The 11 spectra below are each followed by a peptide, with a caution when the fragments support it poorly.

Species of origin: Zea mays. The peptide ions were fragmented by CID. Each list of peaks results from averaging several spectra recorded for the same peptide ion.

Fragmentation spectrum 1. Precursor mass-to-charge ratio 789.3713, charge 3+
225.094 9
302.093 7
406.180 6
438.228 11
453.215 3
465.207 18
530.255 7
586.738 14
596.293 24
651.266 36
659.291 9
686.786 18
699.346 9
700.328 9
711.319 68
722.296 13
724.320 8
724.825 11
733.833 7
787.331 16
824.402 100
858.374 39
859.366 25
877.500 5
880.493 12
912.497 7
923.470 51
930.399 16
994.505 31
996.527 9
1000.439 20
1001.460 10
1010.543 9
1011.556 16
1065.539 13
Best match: KAEEAEEAAAGDEAAVIDGTGSFK [near certain]
Assigned peaks: 302.09 (int. GDE); 438.23 (y4+); 465.21 (b9++); 596.29 (y6+); 651.27 (b13++); 686.79 (b14++); 711.32 (y7+); 722.30 (b15++); 787.33 (b7+); 824.40 (y8+); 858.37 (b8+); 859.37 (b8+ isotope); 923.47 (y9+); 994.51 (y10+); 1000.44 (b10+); 1065.54 (y11+)

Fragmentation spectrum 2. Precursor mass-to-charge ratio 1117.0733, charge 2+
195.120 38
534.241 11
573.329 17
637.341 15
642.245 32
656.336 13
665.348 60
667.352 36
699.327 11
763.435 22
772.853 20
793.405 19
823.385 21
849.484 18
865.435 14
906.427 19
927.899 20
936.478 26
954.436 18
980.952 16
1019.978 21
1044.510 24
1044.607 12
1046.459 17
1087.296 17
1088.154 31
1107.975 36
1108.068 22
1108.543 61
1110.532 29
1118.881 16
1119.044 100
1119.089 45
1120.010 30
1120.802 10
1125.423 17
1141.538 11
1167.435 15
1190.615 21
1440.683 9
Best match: ITEAHIQHNMEGLSVQNALK [toss-up]
Assigned peaks: 534.24 (b5-H2O+); 573.33 (y5+); 665.35 (b6+); 772.85 (b14-NH3++); 793.41 (b7+); 936.48 (y17-H2O++); 1044.51 (b9+); 1108.07 (prec-H2O++); 1108.54 (prec-NH3++); 1440.68 (y13+)

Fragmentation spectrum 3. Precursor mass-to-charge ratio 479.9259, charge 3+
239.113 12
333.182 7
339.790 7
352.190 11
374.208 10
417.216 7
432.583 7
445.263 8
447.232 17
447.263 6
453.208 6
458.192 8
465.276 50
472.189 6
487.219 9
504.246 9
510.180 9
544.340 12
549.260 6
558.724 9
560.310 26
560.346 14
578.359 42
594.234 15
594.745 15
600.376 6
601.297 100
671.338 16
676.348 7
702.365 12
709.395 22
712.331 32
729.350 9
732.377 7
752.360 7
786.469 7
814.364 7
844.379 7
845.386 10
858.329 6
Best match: HTIILMQPSQNR [near certain]
Assigned peaks: 239.11 (b2+); 352.19 (b3+); 417.22 (y3+); 447.26 (b4-H2O+); 465.28 (b4+); 487.22 (y4-NH3+); 504.25 (y4+); 560.35 (b5-H2O+); 578.36 (b5+); 601.30 (y5+); 709.40 (b6+); 712.33 (y6-NH3+); 729.35 (y6+)

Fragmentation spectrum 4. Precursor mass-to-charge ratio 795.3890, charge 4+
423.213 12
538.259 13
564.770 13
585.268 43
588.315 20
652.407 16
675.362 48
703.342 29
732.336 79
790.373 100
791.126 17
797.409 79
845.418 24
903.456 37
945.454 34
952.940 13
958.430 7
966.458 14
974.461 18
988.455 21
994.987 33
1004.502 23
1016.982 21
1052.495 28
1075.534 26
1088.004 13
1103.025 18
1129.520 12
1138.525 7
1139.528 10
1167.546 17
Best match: HVYGQFLETATTYHQQAQATISDYLHR [near certain]
Assigned peaks: 423.21 (b7++); 538.26 (b9++); 564.77 (b10-H2O++); 585.27 (b5+); 588.32 (y4+); 703.34 (y5+); 732.34 (b6+); 790.37 (y6+); 791.13 (prec-NH3++++); 845.42 (b7+); 903.46 (y7+); 952.94 (b16++); 966.46 (y16++); 974.46 (b8+); 988.46 (b17++); 1004.50 (y8+); 1016.98 (y17++); 1088.00 (b19++); 1103.03 (y19++); 1129.52 (b10-NH3+); 1138.53 (b20++); 1167.55 (y20++)

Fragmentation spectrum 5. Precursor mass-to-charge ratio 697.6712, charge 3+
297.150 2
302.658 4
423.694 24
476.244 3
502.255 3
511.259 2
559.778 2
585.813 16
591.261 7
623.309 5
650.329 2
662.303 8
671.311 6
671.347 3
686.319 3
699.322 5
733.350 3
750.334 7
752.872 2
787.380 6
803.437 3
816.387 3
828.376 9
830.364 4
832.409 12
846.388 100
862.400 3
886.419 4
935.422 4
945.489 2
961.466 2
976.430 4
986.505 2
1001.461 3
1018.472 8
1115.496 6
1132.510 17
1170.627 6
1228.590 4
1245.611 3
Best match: IGVNYGEVADNLPSADETAR [very likely]
Assigned peaks: 423.69 (y8++); 476.24 (y4+); 591.26 (y5+); 662.30 (y6+); 671.31 (y13-NH3++); 733.35 (b7+); 828.38 (y8-H2O+); 832.41 (b8+); 846.39 (y8+); 886.42 (b9-NH3+); 1001.46 (b10-NH3+); 1018.47 (b10+); 1115.50 (b11-NH3+); 1132.51 (b11+); 1228.59 (b12-NH3+); 1245.61 (b12+)

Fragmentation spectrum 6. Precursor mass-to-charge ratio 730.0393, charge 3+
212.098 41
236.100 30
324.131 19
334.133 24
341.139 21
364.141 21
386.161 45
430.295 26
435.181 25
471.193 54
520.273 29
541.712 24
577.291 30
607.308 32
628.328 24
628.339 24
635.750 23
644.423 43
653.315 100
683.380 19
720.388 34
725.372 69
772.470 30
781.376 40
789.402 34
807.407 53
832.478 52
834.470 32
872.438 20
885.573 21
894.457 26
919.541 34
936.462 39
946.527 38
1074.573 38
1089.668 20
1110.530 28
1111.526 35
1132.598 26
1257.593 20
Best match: HADFPGSNN(+0.98)GTGLFQTIIGLK [likely]; else HADFPGSN(+0.98)NGTGLFQTIIGLK [long shot]
Assigned peaks (best match): 236.10 (b4++); 324.13 (b3+); 334.13 (int. ADF); 430.30 (y4+); 471.19 (b4+); 541.71 (b11-NH3++); 644.42 (y6+); 772.47 (y7+); 919.54 (y8+); 936.46 (b18++); 1089.67 (y10+)

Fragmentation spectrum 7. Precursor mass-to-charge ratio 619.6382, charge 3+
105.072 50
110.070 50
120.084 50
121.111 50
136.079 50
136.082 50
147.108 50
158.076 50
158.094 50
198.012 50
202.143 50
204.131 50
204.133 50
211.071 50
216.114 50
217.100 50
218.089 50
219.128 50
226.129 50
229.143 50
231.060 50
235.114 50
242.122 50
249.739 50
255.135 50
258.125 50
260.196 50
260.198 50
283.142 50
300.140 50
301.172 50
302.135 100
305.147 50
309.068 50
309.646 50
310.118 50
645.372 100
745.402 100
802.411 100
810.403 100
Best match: KGYWQFNMGDVLVDGK [very likely]
Assigned peaks: 120.08 (Imm-F); 147.11 (y1+); 204.13 (y2+); 302.14 (y3-NH3+); 745.40 (y7+); 802.41 (y8+); 810.40 (b6+)

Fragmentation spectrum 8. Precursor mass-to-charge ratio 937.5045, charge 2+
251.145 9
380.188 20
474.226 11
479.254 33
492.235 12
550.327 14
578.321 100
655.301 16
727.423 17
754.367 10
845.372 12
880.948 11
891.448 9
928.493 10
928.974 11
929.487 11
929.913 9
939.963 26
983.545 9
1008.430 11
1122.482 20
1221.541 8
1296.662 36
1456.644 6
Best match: IHEVVPTDQQPELLQK [very likely]
Assigned peaks: 251.15 (b2+); 380.19 (b3+); 479.25 (b4+); 550.33 (a5+); 578.32 (b5+); 727.42 (y6+); 880.95 (y15++); 891.45 (b8+); 928.49 (prec-H2O++); 928.97 (prec-NH3++); 929.49 (prec-NH3++ isotope); 983.55 (y8+); 1296.66 (y11+)

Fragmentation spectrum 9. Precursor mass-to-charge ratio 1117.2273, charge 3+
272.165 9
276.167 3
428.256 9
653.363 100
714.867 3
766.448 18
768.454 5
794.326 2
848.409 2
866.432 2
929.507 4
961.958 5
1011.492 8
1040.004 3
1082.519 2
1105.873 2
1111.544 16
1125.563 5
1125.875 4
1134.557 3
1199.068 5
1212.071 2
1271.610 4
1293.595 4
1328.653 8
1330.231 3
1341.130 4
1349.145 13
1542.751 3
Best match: GVFKPPPAMYVFGDSTLDVGNNNYLPGAGVPR [very likely]
Assigned peaks: 272.17 (y2+); 276.17 (a3+); 428.26 (y4+); 653.36 (y7+); 766.45 (y8+); 929.51 (y9+); 961.96 (b18++); 1011.49 (b19++); 1040.00 (b20++); 1111.54 (prec-NH3+++); 1328.65 (y13+); 1349.15 (b25++); 1542.75 (y15+)

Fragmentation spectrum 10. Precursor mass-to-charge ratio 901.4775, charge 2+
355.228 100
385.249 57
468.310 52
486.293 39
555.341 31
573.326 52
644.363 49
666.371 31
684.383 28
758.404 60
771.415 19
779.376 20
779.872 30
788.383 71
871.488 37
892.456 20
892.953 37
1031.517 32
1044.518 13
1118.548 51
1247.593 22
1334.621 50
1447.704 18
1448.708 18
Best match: IIQISESC(+57.02)LNASTPLR [near certain]
Assigned peaks: 355.23 (b3+); 385.25 (y3+); 468.31 (b4+); 486.29 (y4+); 555.34 (b5+); 573.33 (y5+); 644.36 (y6+); 666.37 (b6-H2O+); 684.38 (b6+); 758.40 (y7+); 771.42 (b7+); 779.38 (y14-H2O++); 779.87 (y14-NH3++); 788.38 (y14++); 871.49 (y8+); 892.46 (prec-H2O++); 892.95 (prec-NH3++); 1031.52 (y9+); 1044.52 (b9+); 1118.55 (y10+); 1247.59 (y11+); 1334.62 (y12+); 1447.70 (y13+); 1448.71 (y13+ isotope)

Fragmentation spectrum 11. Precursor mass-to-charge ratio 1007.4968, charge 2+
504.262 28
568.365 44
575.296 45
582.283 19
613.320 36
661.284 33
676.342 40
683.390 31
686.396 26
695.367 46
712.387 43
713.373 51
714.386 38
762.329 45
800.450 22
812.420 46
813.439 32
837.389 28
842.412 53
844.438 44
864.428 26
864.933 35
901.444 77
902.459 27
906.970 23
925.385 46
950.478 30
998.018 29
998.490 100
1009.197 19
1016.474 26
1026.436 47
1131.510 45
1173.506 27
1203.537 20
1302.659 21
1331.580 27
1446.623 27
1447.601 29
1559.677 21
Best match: LDIILDEADDGPATAEVEK [near certain]
Assigned peaks: 504.26 (y4+); 568.37 (b5+); 575.30 (y5+); 676.34 (y6+); 683.39 (b6+); 812.42 (b7+); 844.44 (y8+); 901.44 (y9+); 902.46 (y9+ isotope); 998.49 (b9+); 1016.47 (y10+); 1131.51 (y11+); 1331.58 (y13+); 1446.62 (y14+); 1559.68 (y15+)